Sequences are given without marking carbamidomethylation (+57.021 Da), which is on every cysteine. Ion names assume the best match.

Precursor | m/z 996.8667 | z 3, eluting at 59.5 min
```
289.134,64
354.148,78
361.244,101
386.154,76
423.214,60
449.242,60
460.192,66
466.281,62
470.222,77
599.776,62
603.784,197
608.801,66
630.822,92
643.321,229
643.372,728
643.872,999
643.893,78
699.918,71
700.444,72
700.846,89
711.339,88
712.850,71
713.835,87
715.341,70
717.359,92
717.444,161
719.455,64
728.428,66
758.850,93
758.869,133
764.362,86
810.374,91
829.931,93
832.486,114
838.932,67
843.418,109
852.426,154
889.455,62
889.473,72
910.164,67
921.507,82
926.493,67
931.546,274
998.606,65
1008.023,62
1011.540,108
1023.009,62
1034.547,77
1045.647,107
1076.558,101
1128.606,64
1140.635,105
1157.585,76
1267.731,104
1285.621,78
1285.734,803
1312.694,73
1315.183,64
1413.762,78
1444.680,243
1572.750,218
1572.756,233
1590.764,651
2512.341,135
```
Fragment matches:
361.244: y3
717.444: y6
832.486: y7
931.546: y8
466.281: y8 2+
1285.734: y12
643.372: y12 2+
699.918: y13 2+
728.428: y14 2+
2512.341: y23
1157.585: b10
1285.621: b11
643.321: b11 2+
1590.764: b14
852.426: b15 2+
1267.731: y12-H2O
1008.023: y19-NH3 2+
1312.694: y24-NH3 2+
758.850: b13-NH3 2+
1572.750: b14-H2O
843.418: b15-H2O 2+
643.872: y12 2+ iso1
Top hit: FLSQ[+0.9840]PFHVAEQFTGIPGSLVDIKDTIK (confidence 65%); alternatively FLSQPFHVAEQ[+0.9840]FTGIPGSLVDIKDTIK (confidence 20%)
Source protein: ATP synthase subunit beta (atpD, A0A3M7TGU0); Species: Chryseobacterium nematophagum; Precursor neutral mass: 2987.578 Da

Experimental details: Source organism: Chryseobacterium nematophagum. The study asks how Rhs toxin complexes (RtnA, RtnB, RtnC) of Chryseobacterium nematophagum are secreted and whether secretion depends on the type IX secretion system. Culture supernatant proteins (secretomes) from wild type and a T9SS mutant were compared by label-free proteomics, three replicates each. Sample conditions: material: culture supernatant (secreted proteins); genotype: wild type; time: overnight culture; extract: TCA precipitation. Proteins were proteolysed with trypsin. Which instrument? timsTOF HT.